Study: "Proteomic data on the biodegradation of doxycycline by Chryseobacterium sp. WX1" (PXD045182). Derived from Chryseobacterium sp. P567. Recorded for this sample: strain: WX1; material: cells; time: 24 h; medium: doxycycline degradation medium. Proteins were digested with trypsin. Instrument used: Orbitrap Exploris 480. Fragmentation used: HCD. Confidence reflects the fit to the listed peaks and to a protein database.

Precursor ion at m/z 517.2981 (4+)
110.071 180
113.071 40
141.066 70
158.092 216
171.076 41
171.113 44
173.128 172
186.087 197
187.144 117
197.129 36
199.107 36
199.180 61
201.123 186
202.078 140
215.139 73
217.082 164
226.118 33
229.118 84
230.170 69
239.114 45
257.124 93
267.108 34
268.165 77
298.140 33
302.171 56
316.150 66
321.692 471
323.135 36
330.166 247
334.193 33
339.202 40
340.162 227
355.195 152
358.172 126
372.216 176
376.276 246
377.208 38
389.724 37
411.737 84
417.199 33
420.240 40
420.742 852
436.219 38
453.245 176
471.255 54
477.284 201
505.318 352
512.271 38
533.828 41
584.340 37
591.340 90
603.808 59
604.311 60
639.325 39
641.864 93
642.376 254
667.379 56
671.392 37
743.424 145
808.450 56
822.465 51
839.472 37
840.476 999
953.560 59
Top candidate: NAATILTVTDIIPTHEK(+229.16) 0.99
PTMs: a TMT 6/10/11-plex tag on K17
Chemical formula: C89[13C]4H157N22[15N]O29
Monoisotopic mass: 2065.1622 Da
Mass error: +0.5 ppm
Observed mass: 2065.163 Da
Identified fragments:
imm H: 110.07
a2: 158.09
int(PT-CO): 171.11
int(TV-CO): 173.13
b2: 186.09
int(TI-CO): 187.14
int(TI-H2O): 197.13
int(PT): 199.11
int(TV): 201.12
int(TI): 215.14
int(TD): 217.08
int(DI): 229.12
whole tag: 230.17
b3-H2O: 239.11
b3: 257.12
int(HE): 267.11
int(VTD-H2O): 298.14
int(TVT): 302.17
int(VTD): 316.15
y3++: 321.69
int(TDI): 330.17
b4-H2O: 340.16
b4: 358.17
y4++: 372.22
y1: 376.28
y5-H2O++: 411.74
int(TVTD): 417.20
y5++: 420.74
b5-H2O: 453.25
b5: 471.26
y6++: 477.28
y2: 505.32
y7++: 533.83
b6: 584.34
y8++: 591.34
y9++: 641.86
y3: 642.38
b7-H2O: 667.38
y4: 743.42
y5-H2O: 822.47
y5: 840.48
y6: 953.56